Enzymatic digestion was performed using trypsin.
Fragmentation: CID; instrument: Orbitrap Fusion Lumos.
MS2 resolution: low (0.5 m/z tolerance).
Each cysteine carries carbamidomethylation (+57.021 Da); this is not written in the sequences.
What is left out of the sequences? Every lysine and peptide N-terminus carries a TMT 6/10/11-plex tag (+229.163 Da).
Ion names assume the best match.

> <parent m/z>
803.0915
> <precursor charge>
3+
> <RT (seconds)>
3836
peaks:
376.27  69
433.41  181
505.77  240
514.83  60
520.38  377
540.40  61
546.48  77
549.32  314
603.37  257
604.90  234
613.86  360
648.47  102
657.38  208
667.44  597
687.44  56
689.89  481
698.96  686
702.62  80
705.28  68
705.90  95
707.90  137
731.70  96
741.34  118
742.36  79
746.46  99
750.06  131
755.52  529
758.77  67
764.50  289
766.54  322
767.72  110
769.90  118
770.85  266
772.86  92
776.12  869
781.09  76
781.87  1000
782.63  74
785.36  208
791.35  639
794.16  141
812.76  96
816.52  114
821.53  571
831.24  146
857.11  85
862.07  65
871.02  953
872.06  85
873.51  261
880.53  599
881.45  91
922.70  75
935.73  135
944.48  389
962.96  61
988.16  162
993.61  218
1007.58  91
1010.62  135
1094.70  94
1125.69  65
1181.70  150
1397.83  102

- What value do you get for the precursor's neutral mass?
  M = (m/z − 1.00728) × 3 = 2406.253 Da.

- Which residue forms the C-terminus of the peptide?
  Residue: lysine (K).

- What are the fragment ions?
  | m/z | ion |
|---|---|
| 871.02 | b(14)(2+) |
| 880.53 | y(6) |
| 667.44 | y(4) |
| 821.53 | b(13)(2+) |
| 755.52 | b(12)-H2O(2+) |
| 944.48 | b(15)(2+) |
| 520.38 | y(3) |
| 613.86 | b(9)(2+) |
| 766.54 | y(5) |
| 549.32 | b(8)(2+) |
| 764.50 | b(12)(2+) |
| 873.51 | b(6) |
| 505.77 | b(7)(2+) |
| 604.90 | b(9)-H2O(2+) |
| 993.61 | y(7) |
| 657.38 | b(10)(2+) |
| 433.41 | y(2) |
| 988.16 | b(16)(2+) |
| 1181.70 | y(9) |
| 707.90 | b(11)(2+) |
| 1010.62 | b(7) |
| 935.73 | b(15)-H2O(2+) |
| 767.72 | y(5) iso1 |
| 648.47 | b(10)-H2O(2+) |
| 1397.83 | y(11) |
| 1094.70 | y(8) |
| 1007.58 | b(17)-H2O(2+) |
| 881.45 | y(6) iso1 |
| 376.27 | y(1) |
| 862.07 | b(14)-H2O(2+) |

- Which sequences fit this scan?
  ISVTNEHSESTLNVM(ox)SGK (very strong)

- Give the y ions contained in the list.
  y1, y2, y3, y4, y5, y6, y7, y8, y9 and y11.

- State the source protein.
  Phosphatidylinositol 4-kinase alpha (PI4KA, P42356), residues 538 to 555.

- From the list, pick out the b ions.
  b6, b7, b8, b9, b10, b11, b12, b13, b14, b15 and b16.